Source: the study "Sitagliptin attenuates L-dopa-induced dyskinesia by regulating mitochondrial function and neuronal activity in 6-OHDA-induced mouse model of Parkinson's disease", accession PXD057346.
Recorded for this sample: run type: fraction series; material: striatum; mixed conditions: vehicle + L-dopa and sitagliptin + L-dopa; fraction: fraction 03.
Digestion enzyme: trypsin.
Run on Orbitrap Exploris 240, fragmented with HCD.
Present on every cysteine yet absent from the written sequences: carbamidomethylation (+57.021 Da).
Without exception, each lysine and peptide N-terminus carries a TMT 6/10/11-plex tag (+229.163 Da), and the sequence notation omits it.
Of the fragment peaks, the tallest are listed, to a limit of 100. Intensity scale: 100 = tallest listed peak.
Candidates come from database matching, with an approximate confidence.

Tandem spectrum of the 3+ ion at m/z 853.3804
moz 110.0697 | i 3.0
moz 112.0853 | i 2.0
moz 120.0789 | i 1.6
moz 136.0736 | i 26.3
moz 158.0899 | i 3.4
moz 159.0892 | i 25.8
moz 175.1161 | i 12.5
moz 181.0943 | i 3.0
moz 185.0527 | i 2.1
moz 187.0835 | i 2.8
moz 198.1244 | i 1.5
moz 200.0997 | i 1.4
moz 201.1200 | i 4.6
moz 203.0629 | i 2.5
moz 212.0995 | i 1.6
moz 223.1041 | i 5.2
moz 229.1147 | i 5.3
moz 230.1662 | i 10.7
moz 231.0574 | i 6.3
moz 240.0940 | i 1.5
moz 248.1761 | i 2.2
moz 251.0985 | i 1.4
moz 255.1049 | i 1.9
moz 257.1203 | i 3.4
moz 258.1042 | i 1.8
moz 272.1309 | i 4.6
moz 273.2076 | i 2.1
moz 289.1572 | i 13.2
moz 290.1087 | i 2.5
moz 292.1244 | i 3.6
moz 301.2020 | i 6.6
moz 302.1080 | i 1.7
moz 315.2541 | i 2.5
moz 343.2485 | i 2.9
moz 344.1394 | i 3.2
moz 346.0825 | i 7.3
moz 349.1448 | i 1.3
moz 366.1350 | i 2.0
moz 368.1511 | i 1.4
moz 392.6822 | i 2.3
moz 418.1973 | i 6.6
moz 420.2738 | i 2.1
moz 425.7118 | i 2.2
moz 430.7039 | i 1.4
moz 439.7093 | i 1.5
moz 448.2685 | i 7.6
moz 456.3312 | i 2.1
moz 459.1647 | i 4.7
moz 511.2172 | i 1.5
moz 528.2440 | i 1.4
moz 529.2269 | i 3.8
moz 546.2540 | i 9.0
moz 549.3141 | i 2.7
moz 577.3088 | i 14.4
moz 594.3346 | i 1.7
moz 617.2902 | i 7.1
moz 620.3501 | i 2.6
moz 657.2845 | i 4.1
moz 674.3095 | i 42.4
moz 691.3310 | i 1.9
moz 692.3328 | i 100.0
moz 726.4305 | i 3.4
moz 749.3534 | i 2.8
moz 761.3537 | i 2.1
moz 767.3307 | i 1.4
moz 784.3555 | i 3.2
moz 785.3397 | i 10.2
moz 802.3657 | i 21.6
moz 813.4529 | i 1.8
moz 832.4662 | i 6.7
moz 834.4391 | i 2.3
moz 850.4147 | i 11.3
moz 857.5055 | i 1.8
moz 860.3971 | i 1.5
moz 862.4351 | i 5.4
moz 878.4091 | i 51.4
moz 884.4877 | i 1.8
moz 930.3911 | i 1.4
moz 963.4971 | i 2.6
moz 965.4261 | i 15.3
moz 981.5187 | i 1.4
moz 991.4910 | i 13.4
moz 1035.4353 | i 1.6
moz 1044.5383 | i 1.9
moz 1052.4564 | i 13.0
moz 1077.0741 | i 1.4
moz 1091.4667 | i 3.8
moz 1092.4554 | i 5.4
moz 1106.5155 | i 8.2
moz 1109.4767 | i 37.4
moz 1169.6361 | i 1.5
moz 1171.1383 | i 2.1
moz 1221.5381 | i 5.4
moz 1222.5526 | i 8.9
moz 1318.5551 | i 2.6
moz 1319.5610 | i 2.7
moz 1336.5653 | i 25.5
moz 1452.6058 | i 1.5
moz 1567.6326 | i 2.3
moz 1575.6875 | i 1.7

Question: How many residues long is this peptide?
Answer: 20 amino acid residues.

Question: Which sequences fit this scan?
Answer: AFEDWLN[Deamidated]DDLGSYQGAQENR
Confidence: secure

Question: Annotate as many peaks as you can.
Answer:
175.1161 → y1
289.1572 → y2
418.1973 → y3
546.2540 → y4
617.2902 → y5
674.3095 → y6
802.3657 → y7
965.4261 → y8
1052.4564 → y9
1109.4767 → y10
1222.5526 → y11
1452.6058 → y13
1567.6326 → y14
301.2020 → b1
448.2685 → b2
577.3088 → b3
692.3328 → b4
878.4091 → b5
991.4910 → b6
1106.5155 → b7
1221.5381 → b8
1336.5653 → b9
158.0899 → y1-NH3
272.1309 → y2-NH3
528.2440 → y4-H2O
529.2269 → y4-NH3
657.2845 → y6-NH3
784.3555 → y7-H2O
785.3397 → y7-NH3
392.6822 → y7-H2O 2+
1035.4353 → y9-NH3
1091.4667 → y10-H2O
1092.4554 → y10-NH3
860.3971 → b5-H2O
1318.5551 → b9-H2O
1575.6875 → b12-H2O
273.2076 → a1
420.2738 → a2
549.3141 → a3
850.4147 → a5
963.4971 → a6
200.0997 → int AQ
201.1200 → int LN[Deamidated]-CO
203.0629 → int N[Deamidated]D-CO
223.1041 → int SY-CO
229.1147 → int LN[Deamidated]
231.0574 → int N[Deamidated]D
240.0940 → int QE-H2O
251.0985 → int SY
257.1203 → int QGA
258.1042 → int QE
292.1244 → int YQ
302.1080 → int DW
344.1394 → int LN[Deamidated]D
346.0825 → int N[Deamidated]DD
349.1448 → int YQG
459.1647 → int LN[Deamidated]DD
112.0853 → R-NH3 immonium
120.0789 → F immonium
136.0736 → Y immonium
159.0892 → W immonium
230.1662 → tag ion
1319.5610 → b9-H2O 13C

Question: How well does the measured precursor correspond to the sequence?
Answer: m/z calculated: 853.3926. Resulting error: -14.3 ppm.